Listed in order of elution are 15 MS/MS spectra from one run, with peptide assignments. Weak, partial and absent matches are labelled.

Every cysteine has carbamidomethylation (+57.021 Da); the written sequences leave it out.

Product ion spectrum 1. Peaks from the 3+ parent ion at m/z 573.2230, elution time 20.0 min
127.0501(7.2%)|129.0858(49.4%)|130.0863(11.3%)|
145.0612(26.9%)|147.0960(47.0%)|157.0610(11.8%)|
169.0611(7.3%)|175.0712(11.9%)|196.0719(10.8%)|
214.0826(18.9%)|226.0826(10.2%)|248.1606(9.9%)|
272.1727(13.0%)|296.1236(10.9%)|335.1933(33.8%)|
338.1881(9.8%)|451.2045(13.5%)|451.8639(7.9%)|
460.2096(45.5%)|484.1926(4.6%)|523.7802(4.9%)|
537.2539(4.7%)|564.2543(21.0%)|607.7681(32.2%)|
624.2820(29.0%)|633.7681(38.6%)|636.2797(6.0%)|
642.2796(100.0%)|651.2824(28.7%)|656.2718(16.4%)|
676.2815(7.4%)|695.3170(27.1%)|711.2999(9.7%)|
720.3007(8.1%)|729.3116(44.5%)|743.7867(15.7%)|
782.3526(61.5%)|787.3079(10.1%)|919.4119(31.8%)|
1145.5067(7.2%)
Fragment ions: y2 +TK 248.1606; y3 +S 335.1933; y5 +SD 537.2539; y6 +S 624.2820; y7 +A 695.3170; y8 +S 782.3526; y9 +H 919.4119; y9^2 460.2096; y11 +PE 1145.5067; y14^2 +SSS(ph) 743.7867; y15^2 +S 787.3079; b2 +GS 145.0612; y1-NH3 130.0863; y9-H2O^2 451.2045; y11-H2O^2 564.2543; y12-H3PO4^2 607.7681; y13-H3PO4^2 651.2824; b2-H2O 127.0501; b3-H2O 214.0826; internal SS-H2O 157.0610; internal SS 175.0712
Possible peptides:
* GSSSSS(ph)PEHSASSDSTK (secure, 98%)
PTMs: phosphorylation on S6; Elemental formula: C62H101N20O35P; Bonds covered: 10 of 16; From protein: Ubiquitin carboxyl-terminal hydrolase 36 (USP36, Q9P275); Order not shown by the fragments: G1-S2, S4-S6, P7-E8, S13-D14, T16-K17

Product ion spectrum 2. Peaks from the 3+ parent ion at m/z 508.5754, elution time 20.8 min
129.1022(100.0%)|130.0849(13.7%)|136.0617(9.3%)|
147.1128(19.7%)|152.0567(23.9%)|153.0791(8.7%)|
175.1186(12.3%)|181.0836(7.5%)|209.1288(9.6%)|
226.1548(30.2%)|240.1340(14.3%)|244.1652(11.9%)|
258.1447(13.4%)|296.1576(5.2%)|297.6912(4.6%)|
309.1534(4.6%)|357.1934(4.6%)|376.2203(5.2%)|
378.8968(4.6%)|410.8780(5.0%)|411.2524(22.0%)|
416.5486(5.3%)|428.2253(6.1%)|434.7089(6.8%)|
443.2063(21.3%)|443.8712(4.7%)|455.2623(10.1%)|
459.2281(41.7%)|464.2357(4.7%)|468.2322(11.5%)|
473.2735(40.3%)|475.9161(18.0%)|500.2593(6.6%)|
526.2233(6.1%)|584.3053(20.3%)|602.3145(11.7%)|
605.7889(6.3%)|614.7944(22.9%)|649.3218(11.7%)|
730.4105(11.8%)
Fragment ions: y1 +K 147.1128; y3 +TQ 376.2203; y4 +P 473.2735; y5 +E 602.3145; y6 +K 730.4105; b2 +KP 226.1548; b9^2 526.2233; y1-H2O 129.1022; y1-NH3 130.0849; y2-NH3 258.1447; y4-H2O 455.2623; y5-H2O 584.3053; y6-NH3^2 357.1934; y9-H3PO4^2 500.2593; y12-H3PO4^2 649.3218; b2-NH3 209.1288; b3-NH3 296.1576; precursor-H3PO4^3 475.9161
Possible peptides:
* KPSNAS(ph)EKEPTQK (favoured, 80%)
* KPS(ph)NASEKEPTQK (outside chance, 15%)
From protein: SAM and SH3 domain-containing protein 3 (SASH3, O75995)

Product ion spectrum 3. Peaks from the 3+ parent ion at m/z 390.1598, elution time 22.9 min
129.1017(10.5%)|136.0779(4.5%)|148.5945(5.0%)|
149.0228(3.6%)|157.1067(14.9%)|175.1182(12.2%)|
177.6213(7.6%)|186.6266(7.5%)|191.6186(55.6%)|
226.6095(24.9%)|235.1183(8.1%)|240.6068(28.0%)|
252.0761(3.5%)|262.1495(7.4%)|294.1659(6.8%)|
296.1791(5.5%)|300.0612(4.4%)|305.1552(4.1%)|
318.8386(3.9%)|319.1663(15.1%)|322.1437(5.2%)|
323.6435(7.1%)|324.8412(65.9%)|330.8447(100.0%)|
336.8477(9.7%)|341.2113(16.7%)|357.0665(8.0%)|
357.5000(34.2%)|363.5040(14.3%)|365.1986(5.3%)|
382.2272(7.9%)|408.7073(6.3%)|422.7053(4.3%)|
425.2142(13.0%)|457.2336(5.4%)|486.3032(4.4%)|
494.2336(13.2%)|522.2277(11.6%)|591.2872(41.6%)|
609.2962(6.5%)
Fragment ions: y1 +R 175.1182; y2 +S 262.1495; y3 +Y 425.2142; b2^2 +RR 157.1067; b3^2 +S(ph) 240.6068; y4-H3PO4 494.2336; y5-H3PO4 591.2872; b2-NH3 296.1791; b2-NH3^2 148.5945; b3-H3PO4 382.2272; b3-H3PO4^2 191.6186; b5-H3PO4^2 323.6435; precursor-H3PO4^3 357.5000
Possible peptides:
* RRS(ph)PS(ph)YSR (secure, 98%)
PTMs: phosphorylation on S3 and phosphorylation on S5; Elemental formula: C41H71N17O19P2; Bonds covered: 5 of 7; Order not shown by the fragments: P4-S5

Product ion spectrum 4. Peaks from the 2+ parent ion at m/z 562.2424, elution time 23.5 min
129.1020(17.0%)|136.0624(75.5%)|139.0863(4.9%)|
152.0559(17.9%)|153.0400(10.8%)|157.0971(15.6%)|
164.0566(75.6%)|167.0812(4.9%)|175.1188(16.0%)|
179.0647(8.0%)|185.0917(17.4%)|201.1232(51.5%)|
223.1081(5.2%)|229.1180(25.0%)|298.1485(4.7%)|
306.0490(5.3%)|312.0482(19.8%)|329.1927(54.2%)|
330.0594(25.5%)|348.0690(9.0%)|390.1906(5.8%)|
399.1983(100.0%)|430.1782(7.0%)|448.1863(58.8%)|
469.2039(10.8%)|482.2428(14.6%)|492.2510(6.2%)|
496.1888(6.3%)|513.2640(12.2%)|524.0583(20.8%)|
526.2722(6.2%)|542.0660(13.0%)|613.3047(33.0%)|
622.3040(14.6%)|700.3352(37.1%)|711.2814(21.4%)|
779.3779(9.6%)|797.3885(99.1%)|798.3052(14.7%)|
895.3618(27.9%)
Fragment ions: y1 +R 175.1188; y3 +PG 329.1927; y4 +S(ph) 496.1888; y6 +SQ 711.2814; y7 +S 798.3052; y8 +P 895.3618; y8^2 448.1863; b2 +VE 229.1180; y5-H3PO4 526.2722; y6-H3PO4 613.3047; y7-H3PO4 700.3352; y8-H3PO4 797.3885; y8-H3PO4^2 399.1983; a2 201.1232; internal PS-CO 157.0971; internal PS-H2O 167.0812; internal PS 185.0917
Possible peptides:
* VEPSSQS(ph)PGR (secure, 99%)
PTMs: phosphorylation on S7; Elemental formula: C42H71N14O20P; Bonds covered: 6 of 9; From protein: ELKS/Rab6-interacting/CAST family member 1 (ERC1, Q8IUD2); Order not shown by the fragments: V1-E2, S5-Q6, P8-G9

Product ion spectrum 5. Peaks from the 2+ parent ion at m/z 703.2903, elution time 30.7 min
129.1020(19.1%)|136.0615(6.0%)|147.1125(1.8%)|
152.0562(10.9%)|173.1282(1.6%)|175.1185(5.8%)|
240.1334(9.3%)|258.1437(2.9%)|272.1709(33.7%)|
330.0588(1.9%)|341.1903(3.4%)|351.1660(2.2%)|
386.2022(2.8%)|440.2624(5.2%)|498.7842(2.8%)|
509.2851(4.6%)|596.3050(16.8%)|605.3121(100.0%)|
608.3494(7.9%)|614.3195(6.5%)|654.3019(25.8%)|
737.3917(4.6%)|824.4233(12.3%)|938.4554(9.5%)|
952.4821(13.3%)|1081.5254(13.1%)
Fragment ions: y1 +R 175.1185; y2 +P 272.1709; b2 +KE 258.1437; b3 +Q 386.2022; y3-H3PO4 341.1903; y4-H3PO4 440.2624; b2-H2O 240.1334; precursor-H3PO4^2 654.3019
Possible peptides:
* KEQS(ph)EVSVS(ph)PR (uncertain, 50%)
* KEQSEVS(ph)VS(ph)PR (uncertain, 45%)
From protein: Arginine/serine-rich coiled-coil protein 2 (RSRC2, Q7L4I2)

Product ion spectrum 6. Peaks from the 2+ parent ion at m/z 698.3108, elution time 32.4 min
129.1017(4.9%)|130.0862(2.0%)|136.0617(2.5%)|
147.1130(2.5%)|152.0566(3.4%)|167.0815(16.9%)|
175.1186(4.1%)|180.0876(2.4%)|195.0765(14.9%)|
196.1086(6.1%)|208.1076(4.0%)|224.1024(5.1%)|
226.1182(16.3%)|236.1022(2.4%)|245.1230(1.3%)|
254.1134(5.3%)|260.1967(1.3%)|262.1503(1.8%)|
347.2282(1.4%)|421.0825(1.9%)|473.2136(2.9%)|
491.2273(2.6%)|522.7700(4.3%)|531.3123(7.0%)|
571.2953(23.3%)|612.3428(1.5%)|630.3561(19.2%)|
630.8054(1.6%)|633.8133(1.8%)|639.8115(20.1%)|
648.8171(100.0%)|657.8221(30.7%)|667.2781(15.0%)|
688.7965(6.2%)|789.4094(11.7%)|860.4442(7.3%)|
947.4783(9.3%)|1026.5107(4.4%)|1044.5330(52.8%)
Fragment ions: y1 +K 147.1130; y2 +L 260.1967; y3 +S 347.2282; y5 +PS 531.3123; y8 +GNS 789.4094; y9 +A 860.4442; y10 +S 947.4783; y11 +P 1044.5330; y11^2 522.7700; y12^2 +P 571.2953; y1-H2O 129.1017; y1-NH3 130.0862; y11-H2O 1026.5107; b3-H3PO4 254.1134
Possible peptides:
* SS(ph)PPSAGNSPSSLK (favoured, 75%)
* S(ph)SPPSAGNSPSSLK (outside chance, 20%)
From protein: Krueppel-like factor 3 (KLF3, P57682)

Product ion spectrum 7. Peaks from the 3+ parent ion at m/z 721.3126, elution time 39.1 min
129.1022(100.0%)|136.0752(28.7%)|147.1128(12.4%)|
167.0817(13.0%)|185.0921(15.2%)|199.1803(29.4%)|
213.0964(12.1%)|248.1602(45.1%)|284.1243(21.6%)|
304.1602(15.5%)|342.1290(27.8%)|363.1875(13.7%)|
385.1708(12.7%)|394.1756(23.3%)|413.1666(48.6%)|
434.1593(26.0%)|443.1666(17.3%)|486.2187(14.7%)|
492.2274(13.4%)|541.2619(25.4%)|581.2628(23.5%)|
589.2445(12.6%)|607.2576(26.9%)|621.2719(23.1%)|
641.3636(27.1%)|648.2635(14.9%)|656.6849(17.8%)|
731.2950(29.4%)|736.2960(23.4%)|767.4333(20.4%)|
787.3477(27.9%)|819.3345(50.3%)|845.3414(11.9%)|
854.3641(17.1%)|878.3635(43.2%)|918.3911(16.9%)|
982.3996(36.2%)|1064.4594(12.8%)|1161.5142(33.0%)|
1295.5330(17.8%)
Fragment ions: y2 +ER 304.1602; y9 982.3996; y9-CH4SO 918.3911; b5-H2O 648.2635
Possible peptides:
* KLES(ph)QAGICLGDSQGM(ox)SER (uncertain, 60%)

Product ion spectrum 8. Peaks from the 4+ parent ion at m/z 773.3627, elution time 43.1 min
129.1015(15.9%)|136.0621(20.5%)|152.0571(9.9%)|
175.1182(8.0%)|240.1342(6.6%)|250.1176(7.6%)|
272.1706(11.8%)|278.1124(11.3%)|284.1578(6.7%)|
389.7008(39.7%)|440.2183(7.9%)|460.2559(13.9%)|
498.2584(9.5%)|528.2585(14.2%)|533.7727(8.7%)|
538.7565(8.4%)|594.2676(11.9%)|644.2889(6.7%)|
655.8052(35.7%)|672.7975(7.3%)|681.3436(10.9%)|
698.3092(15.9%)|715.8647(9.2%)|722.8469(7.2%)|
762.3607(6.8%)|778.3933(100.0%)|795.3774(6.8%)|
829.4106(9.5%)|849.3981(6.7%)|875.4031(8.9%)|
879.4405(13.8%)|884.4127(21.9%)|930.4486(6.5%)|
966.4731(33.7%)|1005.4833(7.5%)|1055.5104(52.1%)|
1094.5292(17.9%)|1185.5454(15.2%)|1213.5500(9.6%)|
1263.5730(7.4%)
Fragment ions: y1 +R 175.1182; y2 +P 272.1706; y7 681.3436; y8 +P 778.3933; y8^2 389.7008; y9 +T 879.4405; y10 +S 966.4731; y11 +Q 1094.5292; y16^2 762.3607; internal PGREEE 698.3092
Possible peptides:
* QS(ph)PPLPGREEEPGLGDSGIQSTPGSGHAPR (probable, 90%)
PTMs: phosphorylation on S2; Elemental formula: C126H201N40O49P; Bonds covered: 8 of 29; From protein: Palmitoyltransferase ZDHHC5 (ZDHHC5, Q9C0B5); Order not shown by the fragments: Q1-L14, G15-I19, G24-A28

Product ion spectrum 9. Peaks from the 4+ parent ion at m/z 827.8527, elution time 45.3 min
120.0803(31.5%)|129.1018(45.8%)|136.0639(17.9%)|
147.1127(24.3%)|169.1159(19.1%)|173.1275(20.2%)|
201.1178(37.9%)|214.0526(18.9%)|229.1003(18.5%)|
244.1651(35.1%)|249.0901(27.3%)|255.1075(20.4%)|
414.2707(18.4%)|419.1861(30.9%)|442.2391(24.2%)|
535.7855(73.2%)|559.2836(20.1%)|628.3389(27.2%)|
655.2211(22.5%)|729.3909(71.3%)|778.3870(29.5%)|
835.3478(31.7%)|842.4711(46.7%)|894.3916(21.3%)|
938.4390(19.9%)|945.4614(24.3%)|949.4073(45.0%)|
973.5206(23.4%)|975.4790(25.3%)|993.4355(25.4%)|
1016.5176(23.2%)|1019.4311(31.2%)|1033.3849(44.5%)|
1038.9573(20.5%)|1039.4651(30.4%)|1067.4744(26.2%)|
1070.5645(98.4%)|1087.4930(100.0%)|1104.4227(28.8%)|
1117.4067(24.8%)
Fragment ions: y1 +K 147.1127; y4 +HSA 442.2391; y7 +STV 729.3909; y8 +L 842.4711; y9 +M 973.5206; y10 +P 1070.5645; y10^2 535.7855; y20^2 1038.9573; y21^2 +P 1087.4930; y1-H2O 129.1018; b6-H3PO4 655.2211; b10-H2O 1117.4067; y20^2 iso1 1039.4651
Possible peptides:
* SPHS(ph)PS(ph)PIATPPSQSSSCSDAPMLSTVHSAK (outside chance, 35%)
* S(ph)PHS(ph)PSPIATPPSQSSSCSDAPMLSTVHSAK (outside chance, 30%)
* S(ph)PHSPS(ph)PIATPPSQSSSCSDAPMLSTVHSAK (outside chance, 20%)
From protein: Bcl-2-associated transcription factor 1 (BCLAF1, Q9NYF8)

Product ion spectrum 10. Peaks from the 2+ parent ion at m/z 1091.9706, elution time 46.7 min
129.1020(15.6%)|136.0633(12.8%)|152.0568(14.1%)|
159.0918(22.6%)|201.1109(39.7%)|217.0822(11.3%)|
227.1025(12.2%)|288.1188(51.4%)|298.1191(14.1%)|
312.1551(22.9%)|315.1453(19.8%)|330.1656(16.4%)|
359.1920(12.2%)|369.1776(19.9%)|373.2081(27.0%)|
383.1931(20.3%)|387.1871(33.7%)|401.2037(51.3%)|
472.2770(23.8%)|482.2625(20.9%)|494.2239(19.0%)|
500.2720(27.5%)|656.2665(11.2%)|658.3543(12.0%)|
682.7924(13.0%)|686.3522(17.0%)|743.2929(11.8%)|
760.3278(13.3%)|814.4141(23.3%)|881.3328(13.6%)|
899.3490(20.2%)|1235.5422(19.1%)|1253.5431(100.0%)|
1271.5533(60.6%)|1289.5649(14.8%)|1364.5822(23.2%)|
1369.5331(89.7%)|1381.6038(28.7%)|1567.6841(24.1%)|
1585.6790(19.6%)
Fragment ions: y3 +PEK 373.2081; y11 1369.5331; b3 +LSE 330.1656; b4 +A 401.2037; b5 +V 500.2720; b6 +W 686.3522; b7 +Q 814.4141; y1-H2O 129.1020; y11-H3PO4 1271.5533; b3-H2O 312.1551; b4-H2O 383.1931; b5-H2O 482.2625; a5 472.2770; a6 658.3543; internal SE 217.0822; internal PE 227.1025; internal SEA 288.1188; internal WQ 315.1453; internal SEAV 387.1871; internal PEEHY 656.2665; imm W 159.0918
Possible peptides:
* LSEAVWQPEEHYSSS(ph)PEK (uncertain, 40%)
* LSEAVWQPEEHYS(ph)SSPEK (outside chance, 25%)
* LSEAVWQPEEHYSS(ph)SPEK (outside chance, 20%)
From protein: DmX-like protein 1 (DMXL1, Q9Y485)

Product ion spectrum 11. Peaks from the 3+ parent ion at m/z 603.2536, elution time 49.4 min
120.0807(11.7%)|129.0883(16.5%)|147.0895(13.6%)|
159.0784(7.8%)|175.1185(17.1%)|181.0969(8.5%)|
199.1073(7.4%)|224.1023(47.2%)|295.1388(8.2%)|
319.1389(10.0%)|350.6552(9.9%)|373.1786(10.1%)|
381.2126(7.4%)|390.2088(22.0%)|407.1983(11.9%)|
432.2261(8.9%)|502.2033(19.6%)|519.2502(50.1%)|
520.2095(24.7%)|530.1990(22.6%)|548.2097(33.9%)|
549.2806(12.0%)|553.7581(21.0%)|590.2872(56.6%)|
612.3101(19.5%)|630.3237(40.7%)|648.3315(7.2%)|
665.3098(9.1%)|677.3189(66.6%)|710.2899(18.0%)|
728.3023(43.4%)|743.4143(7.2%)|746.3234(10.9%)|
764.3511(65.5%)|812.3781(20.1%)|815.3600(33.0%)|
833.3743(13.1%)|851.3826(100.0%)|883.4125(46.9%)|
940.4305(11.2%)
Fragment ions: y1 +R 175.1185; y3 +NT 390.2088; y4 +E 519.2502; y5 +A 590.2872; y6 +S 677.3189; y7 +S 764.3511; y8 +S 851.3826; y3-NH3 373.1786; y8-H2O 833.3743; b5-H3PO4 548.2097; internal PT-H2O 181.0969; internal PT 199.1073
Possible peptides:
* S(ph)ST(ph)PLPTISSSAENTR (uncertain, 40%)
* SS(ph)T(ph)PLPTISSSAENTR (outside chance, 35%)
* S(ph)S(ph)TPLPTISSSAENTR (outside chance, 20%)
From protein: Lamina-associated polypeptide 2, isoform alpha (TMPO, P42166)

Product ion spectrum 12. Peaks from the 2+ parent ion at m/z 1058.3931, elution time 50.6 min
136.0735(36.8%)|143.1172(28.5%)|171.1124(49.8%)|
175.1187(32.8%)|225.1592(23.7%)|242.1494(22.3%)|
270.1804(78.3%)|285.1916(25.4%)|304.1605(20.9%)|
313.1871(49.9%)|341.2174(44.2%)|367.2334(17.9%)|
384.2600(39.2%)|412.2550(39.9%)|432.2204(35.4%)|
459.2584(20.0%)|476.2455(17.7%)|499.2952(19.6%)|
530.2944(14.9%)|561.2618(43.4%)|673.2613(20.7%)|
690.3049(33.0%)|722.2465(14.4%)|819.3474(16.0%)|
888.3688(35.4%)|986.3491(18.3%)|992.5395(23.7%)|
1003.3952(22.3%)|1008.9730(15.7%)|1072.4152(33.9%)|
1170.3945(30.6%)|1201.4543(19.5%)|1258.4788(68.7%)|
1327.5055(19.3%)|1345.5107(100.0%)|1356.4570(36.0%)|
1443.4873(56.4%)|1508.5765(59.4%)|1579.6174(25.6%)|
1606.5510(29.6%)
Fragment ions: y1 +R 175.1187; y2 +E 304.1605; y3 +Q 432.2204; y4 +E 561.2618; y5 +E 690.3049; y6 +E 819.3474; y7 +S(ph) 986.3491; b2 +GL 171.1124; b3 +V 270.1804; b4 +A 341.2174; b5 +A 412.2550; y7-H3PO4 888.3688; y8-H3PO4 1003.3952; y9-H3PO4 1170.3945; y11-H3PO4 1356.4570; y12-H3PO4 1443.4873; y12-H3PO4^2 722.2465; y13-H3PO4 1606.5510; a2 143.1172; a5 384.2600; internal VAA 242.1494; imm Y 136.0735
Possible peptides:
* GLVAAYSGES(ph)DS(ph)EEEQER (secure, 99%)
PTMs: phosphorylation on S10 and phosphorylation on S12; Elemental formula: C79H124N22O42P2; Bonds covered: 11 of 17; From protein: RNA-binding protein 10 (RBM10, P98175); Order not shown by the fragments: G1-L2, Y6-D11

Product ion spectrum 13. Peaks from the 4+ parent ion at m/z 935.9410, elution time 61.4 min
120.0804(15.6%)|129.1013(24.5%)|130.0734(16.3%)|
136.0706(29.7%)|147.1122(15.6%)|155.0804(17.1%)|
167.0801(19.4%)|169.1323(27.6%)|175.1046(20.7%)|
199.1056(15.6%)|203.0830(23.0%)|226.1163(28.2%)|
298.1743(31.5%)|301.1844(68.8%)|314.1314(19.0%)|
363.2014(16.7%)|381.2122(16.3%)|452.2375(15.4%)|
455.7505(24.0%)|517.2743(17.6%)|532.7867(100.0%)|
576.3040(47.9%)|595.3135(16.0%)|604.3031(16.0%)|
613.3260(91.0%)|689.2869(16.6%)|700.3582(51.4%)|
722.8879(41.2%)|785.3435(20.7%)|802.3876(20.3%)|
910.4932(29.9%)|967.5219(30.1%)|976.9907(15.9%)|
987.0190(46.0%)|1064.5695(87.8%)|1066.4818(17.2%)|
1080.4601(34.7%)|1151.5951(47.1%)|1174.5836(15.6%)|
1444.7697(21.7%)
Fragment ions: y1 +K 147.1122; y3 +PG 301.1844; y7 613.3260; y8 +S 700.3582; y10 +PL 910.4932; y10^2 455.7505; y11 +G 967.5219; y12 +P 1064.5695; y12^2 532.7867; y13 +S 1151.5951; y13^2 576.3040; y16 +PPV 1444.7697; y16^2 722.8879; b2 +AM 203.0830; b7 689.2869; b10 +LYD 1080.4601; y1-H2O 129.1013; y7-H2O 595.3135; b8-NH3 785.3435; internal PG 155.0804; internal TP 199.1056; internal PVT 298.1743; internal SPPV 381.2122
Possible peptides:
* AMVADNSLYDPES(ph)PVTPSTPGSPPVSPGPLSPGGTPGK (outside chance, 25%)
* AMVADNSLYDPESPVTPST(ph)PGSPPVSPGPLSPGGTPGK (outside chance, 25%)
* AMVADNSLYDPESPVTPS(ph)TPGSPPVSPGPLSPGGTPGK (outside chance, 15%)
* AMVADNSLYDPESPVTPSTPGS(ph)PPVSPGPLSPGGTPGK (outside chance, 15%)

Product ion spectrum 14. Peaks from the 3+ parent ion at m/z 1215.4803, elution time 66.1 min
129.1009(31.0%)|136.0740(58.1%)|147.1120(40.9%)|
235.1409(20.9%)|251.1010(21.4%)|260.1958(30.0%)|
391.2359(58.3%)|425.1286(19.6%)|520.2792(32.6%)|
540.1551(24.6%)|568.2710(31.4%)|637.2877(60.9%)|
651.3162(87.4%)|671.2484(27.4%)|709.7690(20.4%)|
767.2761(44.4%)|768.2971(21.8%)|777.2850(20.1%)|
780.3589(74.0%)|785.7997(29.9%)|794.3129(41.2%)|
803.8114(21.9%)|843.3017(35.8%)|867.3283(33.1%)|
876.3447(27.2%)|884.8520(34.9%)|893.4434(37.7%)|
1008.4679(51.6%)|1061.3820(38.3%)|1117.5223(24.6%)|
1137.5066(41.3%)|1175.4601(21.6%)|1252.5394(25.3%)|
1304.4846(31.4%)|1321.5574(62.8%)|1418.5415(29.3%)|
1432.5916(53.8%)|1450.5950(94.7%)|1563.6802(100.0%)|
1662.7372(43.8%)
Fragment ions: y1 +K 147.1120; y2 +L 260.1958; y3 +M 391.2359; y4 +E 520.2792; y5 +M 651.3162; y6 +E 780.3589; y7 +L 893.4434; y8 +D 1008.4679; y9 +E 1137.5066; y10 +D 1252.5394; b5 568.2710; b9 1061.3820; b11 +NE 1304.4846; b12^2 +N 709.7690; b13^2 +D 767.2761; y1-H2O 129.1009; y11-H3PO4 1321.5574; y12-H3PO4 1450.5950; y13-H3PO4 1563.6802; y14-H3PO4 1662.7372; b6-H3PO4 637.2877; internal SY 251.1010; imm Y 136.0740
Possible peptides:
* STEHLS(ph)PNDNENDTSYVIES(ph)DEDLEMEMLK (secure, 99%)
PTMs: phosphorylation on S6 and phosphorylation on S20; Elemental formula: C143H224N36O67P2S2; Bonds covered: 15 of 29; From protein: Bifunctional 3'-5' exonuclease/ATP-dependent helicase WRN (WRN, Q14191); Order not shown by the fragments: S1-L5, S6-D9, N10-E11, T14-S20

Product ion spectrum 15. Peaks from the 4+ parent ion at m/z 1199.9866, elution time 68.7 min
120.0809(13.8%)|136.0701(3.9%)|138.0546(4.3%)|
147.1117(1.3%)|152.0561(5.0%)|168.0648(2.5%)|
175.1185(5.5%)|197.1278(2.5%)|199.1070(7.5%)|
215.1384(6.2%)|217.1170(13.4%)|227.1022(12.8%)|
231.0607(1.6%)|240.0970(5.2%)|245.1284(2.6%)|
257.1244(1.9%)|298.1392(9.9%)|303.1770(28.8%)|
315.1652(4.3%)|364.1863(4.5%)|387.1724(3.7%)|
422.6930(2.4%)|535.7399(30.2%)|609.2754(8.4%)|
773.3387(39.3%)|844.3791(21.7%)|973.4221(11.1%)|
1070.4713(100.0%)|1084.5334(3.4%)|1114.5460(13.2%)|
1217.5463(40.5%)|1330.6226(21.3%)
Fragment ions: y1 +R 175.1185; y2 +Q 303.1770; y6 773.3387; y6^2 387.1724; y7 +A 844.3791; y7^2 422.6930; y8 +E 973.4221; y9 +P 1070.4713; y9^2 535.7399; y10 +F 1217.5463; y10^2 609.2754; y11 +I 1330.6226; b2 +DD 231.0607; internal PE-CO 199.1070; internal PE 227.1022; internal FP 245.1284; internal QQ 257.1244; internal PEA 298.1392; imm F 120.0809
Possible peptides:
* DDECES(ph)DAENEQNHDPNVEEFLQQQDTAVIFPEAPEEDQR (uncertain, 40%)
* DDECESDAENEQNHDPNVEEFLQQQDT(ph)AVIFPEAPEEDQR (outside chance, 20%)

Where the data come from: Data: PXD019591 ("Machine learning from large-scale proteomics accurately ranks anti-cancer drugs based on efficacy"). Origin (species): Homo sapiens. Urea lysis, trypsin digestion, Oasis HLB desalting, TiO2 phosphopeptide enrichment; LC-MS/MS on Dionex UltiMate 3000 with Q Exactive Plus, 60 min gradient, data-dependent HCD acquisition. Sample details: material: cancer cell line. Enzyme used for proteolysis: trypsin. Instrument of acquisition: Q Exactive Plus.